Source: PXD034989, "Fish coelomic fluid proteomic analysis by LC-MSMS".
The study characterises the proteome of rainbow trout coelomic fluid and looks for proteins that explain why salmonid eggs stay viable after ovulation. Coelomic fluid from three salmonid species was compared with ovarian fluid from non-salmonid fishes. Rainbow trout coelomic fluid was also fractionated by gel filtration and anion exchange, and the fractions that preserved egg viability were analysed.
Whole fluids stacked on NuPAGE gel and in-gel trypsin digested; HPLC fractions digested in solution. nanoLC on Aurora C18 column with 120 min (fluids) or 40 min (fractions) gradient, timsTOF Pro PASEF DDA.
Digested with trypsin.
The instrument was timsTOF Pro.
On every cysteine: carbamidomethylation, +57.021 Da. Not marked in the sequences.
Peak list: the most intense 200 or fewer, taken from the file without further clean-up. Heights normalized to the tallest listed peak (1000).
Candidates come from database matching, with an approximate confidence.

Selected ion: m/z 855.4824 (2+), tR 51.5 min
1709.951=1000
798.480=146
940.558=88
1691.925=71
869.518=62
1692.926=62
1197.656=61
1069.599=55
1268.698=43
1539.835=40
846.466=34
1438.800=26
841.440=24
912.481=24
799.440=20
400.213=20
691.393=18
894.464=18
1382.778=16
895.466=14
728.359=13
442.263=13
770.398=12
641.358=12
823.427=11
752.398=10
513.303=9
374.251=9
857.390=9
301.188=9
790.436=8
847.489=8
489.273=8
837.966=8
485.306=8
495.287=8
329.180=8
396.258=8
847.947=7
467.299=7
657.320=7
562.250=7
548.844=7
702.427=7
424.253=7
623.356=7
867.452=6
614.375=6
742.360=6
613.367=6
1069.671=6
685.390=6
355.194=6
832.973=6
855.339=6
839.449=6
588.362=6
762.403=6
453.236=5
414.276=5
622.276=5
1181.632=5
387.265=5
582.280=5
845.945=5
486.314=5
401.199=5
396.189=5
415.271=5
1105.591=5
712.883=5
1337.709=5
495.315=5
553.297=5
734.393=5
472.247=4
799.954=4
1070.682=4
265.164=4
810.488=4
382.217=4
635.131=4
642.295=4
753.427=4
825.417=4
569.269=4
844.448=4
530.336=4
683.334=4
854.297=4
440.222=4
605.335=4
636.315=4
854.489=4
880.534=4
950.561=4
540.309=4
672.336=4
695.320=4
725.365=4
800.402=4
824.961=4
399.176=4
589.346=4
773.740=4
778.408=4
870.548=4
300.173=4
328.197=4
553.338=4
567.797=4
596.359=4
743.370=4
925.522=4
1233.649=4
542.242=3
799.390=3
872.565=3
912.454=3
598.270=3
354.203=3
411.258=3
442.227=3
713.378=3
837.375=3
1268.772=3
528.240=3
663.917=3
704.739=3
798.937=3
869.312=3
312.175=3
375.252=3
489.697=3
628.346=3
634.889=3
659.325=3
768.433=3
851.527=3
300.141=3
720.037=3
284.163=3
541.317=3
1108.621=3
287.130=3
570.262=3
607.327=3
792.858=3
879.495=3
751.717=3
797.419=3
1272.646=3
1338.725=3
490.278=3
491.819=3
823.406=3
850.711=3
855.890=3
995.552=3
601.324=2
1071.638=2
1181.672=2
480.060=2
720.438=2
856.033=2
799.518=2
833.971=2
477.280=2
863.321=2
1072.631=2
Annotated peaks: 301.188 (a4) | 329.180 (b4) | 374.251 (y3) | 375.252 (y3 M+1) | 424.253 (b5-18) | 442.227 (LAQE internal) | 442.263 (b5) | 472.247 (y4-17) | 485.306 (a6) | 486.314 (a6 M+1) | 489.273 (y4) | 490.278 (y4 M+1) | 495.287 (b6-18) | 513.303 (b6) | 613.367 (a7) | 623.356 (b7-18) | 641.358 (b7) | 691.393 (y13(2+)) | 752.398 (b8-18) | 768.433 (b16(2+)) | 770.398 (b8) | 790.436 (y16-17(2+)) | 798.480 (y7) | 798.937 (y16(2+)) | 823.427 (b9-18) | 841.440 (b9) | 846.466 (p-18(2+)) | 869.518 (y8) | 894.464 (b10-18) | 895.466 (b10-18 M+1) | 912.481 (b10) | 940.558 (y9) | 1069.599 (y10) | 1105.591 (b12-17) | 1197.656 (y11) | 1268.698 (y12) | 1438.800 (y14) | 1539.835 (y15) | 1709.951 (p)
Possible peptides:
* IGTGLAQEAAPLVDKAR (0.99)
Modified residues: none
Chemical formula: C74H128N22O24
Calculated monoisotopic mass: 1708.9472 Da
Precursor error: +1.8 ppm
Explained intensity: 72%
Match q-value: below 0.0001
Neutral mass: 1708.950 Da
Order not shown by the fragments: P11-V13, K15-A16